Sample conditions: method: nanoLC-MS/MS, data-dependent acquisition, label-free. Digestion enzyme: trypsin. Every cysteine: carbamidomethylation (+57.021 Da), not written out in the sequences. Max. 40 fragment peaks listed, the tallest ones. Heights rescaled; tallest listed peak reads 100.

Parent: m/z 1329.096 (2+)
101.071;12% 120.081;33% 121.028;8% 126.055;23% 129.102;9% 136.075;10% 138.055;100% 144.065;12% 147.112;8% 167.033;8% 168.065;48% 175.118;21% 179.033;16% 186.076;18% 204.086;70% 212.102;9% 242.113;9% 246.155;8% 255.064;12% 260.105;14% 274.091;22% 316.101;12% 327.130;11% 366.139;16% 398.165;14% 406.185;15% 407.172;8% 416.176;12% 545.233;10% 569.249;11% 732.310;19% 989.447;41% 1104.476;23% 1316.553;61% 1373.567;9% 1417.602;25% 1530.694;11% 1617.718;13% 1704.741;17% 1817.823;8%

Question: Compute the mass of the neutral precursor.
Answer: Neutral mass = 2 × (m/z − 1.00728) = 2656.177 Da.

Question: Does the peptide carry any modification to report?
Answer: No modifications to list.

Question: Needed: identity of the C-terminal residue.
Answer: It is arginine (R).

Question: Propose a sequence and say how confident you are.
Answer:
* SSSTAFMQLSSLTPDDSAVYYCAR [almost certain]

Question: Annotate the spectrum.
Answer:
175.118  y1
246.155  y2
406.185  y3
569.249  y4
732.310  y5
989.447  y8
1104.476  y9
1316.553  y11
1417.602  y12
1530.694  y13
1617.718  y14
1704.741  y15
1817.823  y16
416.176  b5-H2O
260.105  internal-MQ
407.172  internal-FMQ
101.071  imm Q
120.081  imm F
136.075  imm Y

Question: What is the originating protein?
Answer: Ig-like domain-containing protein (A0ABK0LF31), residues 75 to 98.

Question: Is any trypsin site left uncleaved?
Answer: No missed sites.

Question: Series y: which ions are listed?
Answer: y1, y2, y3, y4, y5, y8, y9, y11, y12, y13, y14, y15 and y16.

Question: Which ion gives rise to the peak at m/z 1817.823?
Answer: The m/z 1817.823 peak is y16, meaning the last 16 residues (LSSLTPDDSAVYYCAR), charge 1+.